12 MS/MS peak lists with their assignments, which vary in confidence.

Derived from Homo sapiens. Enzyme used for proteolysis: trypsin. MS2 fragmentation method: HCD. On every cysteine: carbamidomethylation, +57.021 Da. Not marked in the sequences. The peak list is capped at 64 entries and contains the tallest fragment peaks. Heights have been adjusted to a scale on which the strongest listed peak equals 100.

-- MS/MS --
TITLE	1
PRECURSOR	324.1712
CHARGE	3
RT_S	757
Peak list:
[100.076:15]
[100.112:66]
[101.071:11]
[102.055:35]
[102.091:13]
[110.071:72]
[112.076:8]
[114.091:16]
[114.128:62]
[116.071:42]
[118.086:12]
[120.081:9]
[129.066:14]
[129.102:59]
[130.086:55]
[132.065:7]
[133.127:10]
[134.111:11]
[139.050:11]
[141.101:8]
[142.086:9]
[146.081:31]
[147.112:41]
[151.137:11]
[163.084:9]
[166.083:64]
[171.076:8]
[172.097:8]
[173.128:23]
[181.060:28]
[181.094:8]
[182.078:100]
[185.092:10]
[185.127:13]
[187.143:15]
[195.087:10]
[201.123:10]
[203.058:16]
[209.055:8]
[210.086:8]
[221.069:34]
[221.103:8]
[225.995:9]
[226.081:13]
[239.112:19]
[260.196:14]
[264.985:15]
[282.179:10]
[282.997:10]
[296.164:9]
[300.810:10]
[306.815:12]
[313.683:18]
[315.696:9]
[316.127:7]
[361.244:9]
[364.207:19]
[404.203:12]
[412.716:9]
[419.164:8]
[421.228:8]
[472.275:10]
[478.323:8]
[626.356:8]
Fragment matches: 147.11 (y1) | 260.20 (y2) | 361.24 (y3) | 626.36 (y5) | 313.68 (y5^2+) | 364.21 (y6^2+) | 421.23 (y7^2+) | 129.10 (y1-H2O) | 130.09 (y1-NH3) | 472.28 (y4-NH3) | 412.72 (y7-NH3^2+) | 226.08 (b2-H2O) | 102.06 (a1) | 101.07 (Q immonium) | 110.07 (H immonium)
Interpretation: ENTHQTLK [probable, 90%]
Modified residues: none | Order not shown by the fragments: H4-Q5

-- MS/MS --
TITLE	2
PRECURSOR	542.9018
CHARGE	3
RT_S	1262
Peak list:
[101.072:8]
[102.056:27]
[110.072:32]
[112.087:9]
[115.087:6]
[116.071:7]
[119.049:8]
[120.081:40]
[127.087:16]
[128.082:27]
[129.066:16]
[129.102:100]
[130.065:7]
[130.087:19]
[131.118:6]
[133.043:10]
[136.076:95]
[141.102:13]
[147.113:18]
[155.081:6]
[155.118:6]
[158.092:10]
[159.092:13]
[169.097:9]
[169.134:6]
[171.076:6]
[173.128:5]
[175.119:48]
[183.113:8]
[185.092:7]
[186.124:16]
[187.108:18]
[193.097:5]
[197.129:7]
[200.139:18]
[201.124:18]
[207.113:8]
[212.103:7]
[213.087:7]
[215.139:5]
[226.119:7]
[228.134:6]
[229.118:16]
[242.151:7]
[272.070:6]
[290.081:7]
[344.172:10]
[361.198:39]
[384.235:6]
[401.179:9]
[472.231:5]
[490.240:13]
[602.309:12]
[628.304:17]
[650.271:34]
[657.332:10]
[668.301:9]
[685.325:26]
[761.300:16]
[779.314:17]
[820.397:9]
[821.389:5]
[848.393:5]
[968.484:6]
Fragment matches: 175.12 (y1) | 361.20 (y2) | 490.24 (y3) | 650.27 (y4) | 779.31 (y5) | 228.13 (b2) | 384.24 (b3) | 628.30 (b5) | 685.33 (b6) | 848.39 (b7) | 158.09 (y1-NH3) | 344.17 (y2-NH3) | 472.23 (y3-H2O) | 761.30 (y5-H2O) | 668.30 (b6-NH3) | 200.14 (a2) | 657.33 (a6) | 820.40 (a7) | 401.18 (int(REN[Deamidated])) | 102.06 (E immonium) | 112.09 (R-NH3 immonium) | 133.04 (C(cam) immonium) | 136.08 (Y immonium) | 159.09 (W immonium)
Interpretation: NLREN[Deamidated]GYECEWR [probable, 95%]
Modified residues: deamidation on N5 | Order not shown by the fragments: N1-L2, E4-N5

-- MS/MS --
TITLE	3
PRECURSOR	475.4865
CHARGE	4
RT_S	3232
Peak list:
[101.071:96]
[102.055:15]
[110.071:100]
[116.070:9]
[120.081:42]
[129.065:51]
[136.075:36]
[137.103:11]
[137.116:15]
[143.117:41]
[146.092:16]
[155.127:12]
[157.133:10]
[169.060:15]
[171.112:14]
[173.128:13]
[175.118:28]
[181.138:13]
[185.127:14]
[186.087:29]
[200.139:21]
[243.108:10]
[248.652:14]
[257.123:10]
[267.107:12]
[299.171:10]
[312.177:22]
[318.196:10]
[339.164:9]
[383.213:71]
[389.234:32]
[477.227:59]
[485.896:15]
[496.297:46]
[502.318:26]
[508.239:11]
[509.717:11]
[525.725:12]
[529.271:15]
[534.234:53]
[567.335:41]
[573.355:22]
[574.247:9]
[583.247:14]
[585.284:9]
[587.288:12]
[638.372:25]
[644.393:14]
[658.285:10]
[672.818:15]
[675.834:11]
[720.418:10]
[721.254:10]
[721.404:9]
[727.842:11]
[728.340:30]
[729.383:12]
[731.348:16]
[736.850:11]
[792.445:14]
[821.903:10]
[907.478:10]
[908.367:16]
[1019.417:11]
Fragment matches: 175.12 (y1) | 312.18 (y2) | 383.21 (y3) | 496.30 (y4) | 248.65 (y4^2+) | 567.34 (y5) | 638.37 (y6) | 792.45 (y8) | 907.48 (y9) | 587.29 (y11^2+) | 672.82 (y13^2+) | 736.85 (y14^2+) | 821.90 (y16^2+) | 129.07 (b2) | 257.12 (b3) | 727.84 (y14-H2O^2+) | 728.34 (y14-NH3^2+) | 658.29 (b14-NH3^2+) | 101.07 (a2) | 143.12 (int(GL-CO)) | 157.13 (int(AL-CO)) | 171.11 (int(GL)) | 185.13 (int(AL)) | 186.09 (int(GQ)) | 243.11 (int(QN)) | 267.11 (int(HE)) | 299.17 (int(QGL)) | 102.06 (E immonium) | 110.07 (H immonium)
Interpretation: AGQGLQNGHEDGPAALAHR [secure, 99%]
Modified residues: none | Order not shown by the fragments: A1-G2, G4-L5, N7-G8, H9-E10, G12-P13

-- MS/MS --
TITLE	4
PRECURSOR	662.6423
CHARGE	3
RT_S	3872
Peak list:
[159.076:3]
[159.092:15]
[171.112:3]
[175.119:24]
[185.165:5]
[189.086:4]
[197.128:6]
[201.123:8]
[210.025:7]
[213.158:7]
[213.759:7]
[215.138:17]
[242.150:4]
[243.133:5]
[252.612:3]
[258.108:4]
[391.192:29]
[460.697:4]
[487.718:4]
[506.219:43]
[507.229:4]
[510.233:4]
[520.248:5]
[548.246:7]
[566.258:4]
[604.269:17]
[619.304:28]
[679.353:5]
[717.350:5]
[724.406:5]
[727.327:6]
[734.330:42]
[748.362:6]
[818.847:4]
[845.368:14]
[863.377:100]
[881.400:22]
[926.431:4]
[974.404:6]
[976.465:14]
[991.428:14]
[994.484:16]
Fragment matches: 175.12 (y1) | 391.19 (y3) | 506.22 (y4) | 619.30 (y5) | 734.33 (y6) | 863.38 (y7) | 991.43 (y8) | 243.13 (b2) | 566.26 (b5) | 881.40 (b8) | 994.48 (b9) | 845.37 (y7-H2O) | 974.40 (y8-NH3) | 548.25 (b5-H2O) | 748.36 (b7-H2O) | 976.47 (b9-H2O) | 215.14 (a2) | 201.12 (int(IS)) | 242.15 (int(LQ)) | 258.11 (int(QE))
Interpretation: ELEGHISDLQEDLDSER isolated at M+1 [probable, 90%]
Modified residues: none | Order not shown by the fragments: E1-L2, E3-H5, I6-D8, S15-E16

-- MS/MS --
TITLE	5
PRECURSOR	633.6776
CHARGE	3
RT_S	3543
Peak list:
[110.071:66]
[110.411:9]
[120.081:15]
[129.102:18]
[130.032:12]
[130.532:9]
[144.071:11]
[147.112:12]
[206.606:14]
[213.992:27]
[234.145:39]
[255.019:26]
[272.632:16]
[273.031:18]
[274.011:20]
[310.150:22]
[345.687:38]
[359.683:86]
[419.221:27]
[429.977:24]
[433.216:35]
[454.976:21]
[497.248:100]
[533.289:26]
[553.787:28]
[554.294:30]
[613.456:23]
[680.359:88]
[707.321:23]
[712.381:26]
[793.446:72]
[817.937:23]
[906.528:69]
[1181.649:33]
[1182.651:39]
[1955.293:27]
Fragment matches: 147.11 (y1) | 234.15 (y2) | 533.29 (y5) | 680.36 (y6) | 793.45 (y7) | 906.53 (y8) | 1181.65 (y10) | 310.15 (b5^2+) | 359.68 (b6^2+) | 433.22 (b7^2+) | 497.25 (b8^2+) | 553.79 (b9^2+) | 712.38 (b12^2+) | 129.10 (y1-H2O) | 110.07 (H immonium) | 120.08 (F immonium) | 554.29 (b9^2+ 13C) | 1182.65 (y10 13C)
Interpretation: HKSEHVFQILFGIESK [secure, 99%]
Modified residues: none | Order not shown by the fragments: H1-H5, I13-E14

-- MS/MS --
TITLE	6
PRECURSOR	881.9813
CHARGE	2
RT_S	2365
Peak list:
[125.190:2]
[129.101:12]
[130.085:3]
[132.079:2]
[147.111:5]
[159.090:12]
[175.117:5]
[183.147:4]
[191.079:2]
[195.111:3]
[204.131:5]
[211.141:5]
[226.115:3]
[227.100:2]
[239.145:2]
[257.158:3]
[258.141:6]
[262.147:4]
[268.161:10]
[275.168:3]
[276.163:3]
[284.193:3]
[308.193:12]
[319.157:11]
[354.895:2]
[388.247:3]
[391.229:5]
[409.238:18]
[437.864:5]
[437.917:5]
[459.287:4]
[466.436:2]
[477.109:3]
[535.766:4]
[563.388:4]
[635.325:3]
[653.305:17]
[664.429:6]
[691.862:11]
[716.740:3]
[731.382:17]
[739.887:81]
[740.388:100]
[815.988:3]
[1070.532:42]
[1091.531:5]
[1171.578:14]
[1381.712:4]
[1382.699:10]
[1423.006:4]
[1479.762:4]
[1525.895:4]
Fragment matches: 147.11 (y1) | 275.17 (y2) | 388.25 (y3) | 459.29 (y4) | 1070.53 (y9) | 535.77 (y9^2+) | 1171.58 (y10) | 1381.71 (y12) | 739.89 (y13^2+) | 284.19 (b3) | 129.10 (y1-H2O) | 130.09 (y1-NH3) | 257.16 (y2-H2O) | 258.14 (y2-NH3) | 268.16 (int(GLP)) | 308.19 (int(LPP)) | 409.24 (int(PPLT)) | 740.39 (y13^2+ 13C)
Interpretation: LGLPPLTPEQQEALQK isolated at M+1 [probable, 90%]
Modified residues: none | Order not shown by the fragments: L1-L3, P5-L6, P8-E12

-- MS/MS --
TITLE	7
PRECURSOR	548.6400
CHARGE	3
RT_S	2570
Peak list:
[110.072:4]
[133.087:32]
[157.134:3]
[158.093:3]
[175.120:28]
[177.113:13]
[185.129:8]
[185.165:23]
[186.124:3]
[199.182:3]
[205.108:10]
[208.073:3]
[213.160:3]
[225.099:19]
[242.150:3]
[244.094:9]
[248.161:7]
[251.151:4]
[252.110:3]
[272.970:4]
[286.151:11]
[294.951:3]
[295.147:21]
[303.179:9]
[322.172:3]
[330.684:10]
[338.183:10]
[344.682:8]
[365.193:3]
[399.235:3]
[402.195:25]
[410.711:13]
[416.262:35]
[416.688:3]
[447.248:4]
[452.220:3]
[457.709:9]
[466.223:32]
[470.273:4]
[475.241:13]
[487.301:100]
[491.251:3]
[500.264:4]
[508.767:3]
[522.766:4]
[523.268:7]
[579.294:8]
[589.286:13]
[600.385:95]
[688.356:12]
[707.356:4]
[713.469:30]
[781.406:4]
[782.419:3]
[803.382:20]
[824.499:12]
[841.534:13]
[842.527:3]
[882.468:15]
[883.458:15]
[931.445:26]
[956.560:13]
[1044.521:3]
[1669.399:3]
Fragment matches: 175.12 (y1) | 303.18 (y2) | 416.26 (y3) | 487.30 (y4) | 600.39 (y5) | 713.47 (y6) | 841.53 (y7) | 956.56 (y8) | 225.10 (b2) | 338.18 (b3) | 475.24 (b4) | 589.29 (b5) | 295.15 (b5^2+) | 688.36 (b6) | 344.68 (b6^2+) | 803.38 (b7) | 402.20 (b7^2+) | 931.45 (b8) | 466.22 (b8^2+) | 1044.52 (b9) | 522.77 (b9^2+) | 158.09 (y1-NH3) | 286.15 (y2-NH3) | 399.24 (y3-NH3) | 470.27 (y4-NH3) | 824.50 (y7-NH3) | 457.71 (b8-NH3^2+) | 447.25 (a4) | 157.13 (int(LA-CO)) | 185.13 (int(LA)) | 242.15 (int(QL)) | 244.09 (int(DQ)) | 251.15 (int(HL)) | 252.11 (int(HN)) | 365.19 (int(LHN)) | 110.07 (H immonium)
Interpretation: SHLHNVDQLLALQR [secure, 99%]
Modified residues: none | Order not shown by the fragments: S1-H2

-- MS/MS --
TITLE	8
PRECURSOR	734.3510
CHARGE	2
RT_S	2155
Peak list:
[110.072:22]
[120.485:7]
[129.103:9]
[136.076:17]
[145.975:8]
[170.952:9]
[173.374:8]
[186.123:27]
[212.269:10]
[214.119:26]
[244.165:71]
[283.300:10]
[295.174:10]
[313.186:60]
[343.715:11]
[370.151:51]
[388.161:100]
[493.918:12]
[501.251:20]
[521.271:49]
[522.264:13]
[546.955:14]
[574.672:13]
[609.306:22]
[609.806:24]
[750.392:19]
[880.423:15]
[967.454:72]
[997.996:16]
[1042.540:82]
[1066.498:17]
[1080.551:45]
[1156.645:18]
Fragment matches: 244.17 (y2) | 521.27 (y4) | 880.42 (y7) | 967.45 (y8) | 609.31 (y10^2+) | 388.16 (b3) | 501.25 (b4) | 129.10 (y1-H2O) | 370.15 (b3-H2O) | 110.07 (H immonium) | 136.08 (Y immonium) | 609.81 (y10^2+ 13C)
Interpretation: YSHISMLDYNPK [secure, 99%]
Modified residues: none | Order not shown by the fragments: Y1-S2, M6-D8, Y9-N10, P11-K12

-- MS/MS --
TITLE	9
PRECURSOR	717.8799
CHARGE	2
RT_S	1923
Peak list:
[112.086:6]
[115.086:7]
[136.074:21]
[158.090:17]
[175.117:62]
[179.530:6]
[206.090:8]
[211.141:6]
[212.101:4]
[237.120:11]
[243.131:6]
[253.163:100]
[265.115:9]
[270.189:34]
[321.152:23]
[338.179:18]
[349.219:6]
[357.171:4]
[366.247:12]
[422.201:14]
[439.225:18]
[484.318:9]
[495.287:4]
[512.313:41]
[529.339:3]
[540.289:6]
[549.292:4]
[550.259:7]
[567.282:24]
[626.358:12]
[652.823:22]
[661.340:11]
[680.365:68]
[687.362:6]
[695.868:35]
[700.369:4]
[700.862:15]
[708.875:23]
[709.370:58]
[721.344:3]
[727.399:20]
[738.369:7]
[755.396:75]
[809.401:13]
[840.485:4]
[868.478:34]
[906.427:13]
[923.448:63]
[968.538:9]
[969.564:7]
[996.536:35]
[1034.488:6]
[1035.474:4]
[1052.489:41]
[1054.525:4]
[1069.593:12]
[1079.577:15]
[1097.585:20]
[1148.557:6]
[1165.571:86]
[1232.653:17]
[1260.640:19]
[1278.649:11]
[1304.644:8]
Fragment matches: none
Interpretation: unidentified

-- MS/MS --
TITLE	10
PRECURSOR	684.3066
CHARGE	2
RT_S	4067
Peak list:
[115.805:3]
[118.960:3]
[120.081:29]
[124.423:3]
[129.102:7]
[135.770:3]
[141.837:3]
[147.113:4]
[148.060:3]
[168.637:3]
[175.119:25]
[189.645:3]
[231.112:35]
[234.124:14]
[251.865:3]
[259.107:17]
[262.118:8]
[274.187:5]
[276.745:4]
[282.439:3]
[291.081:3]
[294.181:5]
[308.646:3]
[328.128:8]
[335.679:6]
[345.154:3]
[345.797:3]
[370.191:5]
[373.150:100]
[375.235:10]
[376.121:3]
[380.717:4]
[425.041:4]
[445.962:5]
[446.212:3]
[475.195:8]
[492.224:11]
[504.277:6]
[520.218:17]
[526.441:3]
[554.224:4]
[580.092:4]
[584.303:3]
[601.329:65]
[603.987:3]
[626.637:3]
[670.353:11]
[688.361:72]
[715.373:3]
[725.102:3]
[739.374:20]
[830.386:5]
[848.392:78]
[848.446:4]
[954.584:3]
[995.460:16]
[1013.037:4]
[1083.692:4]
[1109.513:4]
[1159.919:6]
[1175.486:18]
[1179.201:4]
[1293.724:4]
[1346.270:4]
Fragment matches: 175.12 (y1) | 274.19 (y2) | 375.24 (y3) | 504.28 (y4) | 601.33 (y5) | 688.36 (y6) | 848.39 (y7) | 995.46 (y8) | 1109.51 (y9) | 259.11 (b2) | 373.15 (b3) | 520.22 (b4) | 584.30 (y5-NH3) | 670.35 (y6-H2O) | 335.68 (y6-H2O^2+) | 830.39 (y7-H2O) | 1175.49 (b10-H2O) | 231.11 (a2) | 345.15 (a3) | 492.22 (a4) | 234.12 (int(FN-CO)) | 262.12 (int(FN)) | 120.08 (F immonium)
Interpretation: [Gln->pyro-Glu]-QFNFCSPETVR [secure, 99%]
Modified residues: cyclisation to pyroglutamate on the N-terminus | Order not shown by the fragments: Q1-F2

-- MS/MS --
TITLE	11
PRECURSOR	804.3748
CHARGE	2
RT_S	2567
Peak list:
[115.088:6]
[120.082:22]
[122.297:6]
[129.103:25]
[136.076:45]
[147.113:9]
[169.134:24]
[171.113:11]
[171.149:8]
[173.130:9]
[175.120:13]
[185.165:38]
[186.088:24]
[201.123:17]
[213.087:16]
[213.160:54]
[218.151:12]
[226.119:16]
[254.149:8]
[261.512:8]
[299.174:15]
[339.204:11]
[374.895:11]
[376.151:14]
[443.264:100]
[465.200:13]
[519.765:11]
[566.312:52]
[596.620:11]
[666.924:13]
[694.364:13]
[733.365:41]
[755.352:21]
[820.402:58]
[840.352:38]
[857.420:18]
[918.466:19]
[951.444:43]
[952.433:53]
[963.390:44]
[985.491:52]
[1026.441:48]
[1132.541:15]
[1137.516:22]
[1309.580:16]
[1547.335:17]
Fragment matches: 175.12 (y1) | 733.37 (y6) | 820.40 (y7) | 951.44 (y8) | 1137.52 (y9) | 1309.58 (y11) | 186.09 (b2) | 299.17 (b3) | 1026.44 (b10-NH3) | 120.08 (F immonium)
Interpretation: GQLGN[Deamidated]WMSPADFQR [favoured, 70%]; GQLGNWMSPADFQR isolated at M+1 [outside chance, 20%]

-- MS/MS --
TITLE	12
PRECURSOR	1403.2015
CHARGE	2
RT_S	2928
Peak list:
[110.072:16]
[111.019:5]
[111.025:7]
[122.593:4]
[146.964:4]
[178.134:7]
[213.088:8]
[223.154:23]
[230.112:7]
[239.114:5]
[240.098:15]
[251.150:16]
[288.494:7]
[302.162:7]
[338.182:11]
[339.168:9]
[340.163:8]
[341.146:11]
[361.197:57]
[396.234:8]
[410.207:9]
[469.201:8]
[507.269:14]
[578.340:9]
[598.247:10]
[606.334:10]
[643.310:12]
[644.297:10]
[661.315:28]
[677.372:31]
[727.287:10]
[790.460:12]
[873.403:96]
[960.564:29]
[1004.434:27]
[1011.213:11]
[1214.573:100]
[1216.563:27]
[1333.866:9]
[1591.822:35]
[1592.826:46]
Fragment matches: 661.32 (y5) | 873.40 (y7) | 1004.43 (y8) | 1214.57 (y10) | 251.15 (b2) | 507.27 (b4) | 606.33 (b5) | 677.37 (b6) | 790.46 (b7) | 960.56 (b9) | 1591.82 (b15) | 643.31 (y5-H2O) | 361.20 (b3-H2O) | 223.15 (a2) | 578.34 (a5) | 213.09 (int(PD)) | 341.15 (int(PDQ)) | 469.20 (int(PDQQ)) | 598.25 (int(PDQQE)) | 727.29 (int(PDQQEE)) | 110.07 (H immonium) | 1592.83 (b15 13C)
Interpretation: HIQQVALGISENMAVPLMPDQQEEK [probable, 90%]
Modified residues: none | Order not shown by the fragments: H1-I2, G8-I9, S10-V15, P16-L17, P19-D20, Q21-K25